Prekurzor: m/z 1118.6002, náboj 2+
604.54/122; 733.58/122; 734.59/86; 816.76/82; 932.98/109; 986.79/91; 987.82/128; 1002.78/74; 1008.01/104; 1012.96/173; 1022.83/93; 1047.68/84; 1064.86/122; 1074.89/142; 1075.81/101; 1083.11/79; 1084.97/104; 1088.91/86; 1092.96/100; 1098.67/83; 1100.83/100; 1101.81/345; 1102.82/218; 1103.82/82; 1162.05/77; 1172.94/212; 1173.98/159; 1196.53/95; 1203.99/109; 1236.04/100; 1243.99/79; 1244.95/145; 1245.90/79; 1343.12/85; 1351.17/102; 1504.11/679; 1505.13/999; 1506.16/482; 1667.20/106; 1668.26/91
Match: LVLEDYPYAADGLLVWSALK - 0.90
PTMs: none
Elemental formula: C107H162N22O30
Monoisotopic mass: 2235.1827 Da
Explained intensity: 40%
Bond coverage: 9 of 19
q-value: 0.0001
Order not shown by the fragments: L1-V2, L3-D5, P7-Y8, G12-L13, L14-V15, W16-K20
Explained peaks: 604.54 y5 | 733.58 b6 | 816.76 y7 | 986.79 y9 | 1012.96 y18^2 | 1064.86 b9 | 1101.81 y10 | 1102.82 y10 isotope | 1172.94 y11 | 1173.98 y11 isotope | 1243.99 y12 | 1504.11 y14 | 1667.20 y15 | 1668.26 y15 isotope

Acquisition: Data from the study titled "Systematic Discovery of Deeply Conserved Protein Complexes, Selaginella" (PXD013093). The sample originates from Selaginella moellendorffii. Sample details: run type: fraction series; material: green tissue; extract: native protein extract, size exclusion chromatography; fraction: SEC fraction 20. Enzyme used for proteolysis: trypsin. Spectra were acquired on Orbitrap Fusion Lumos. Fragments were measured at unit resolution, so match them within 0.5 m/z.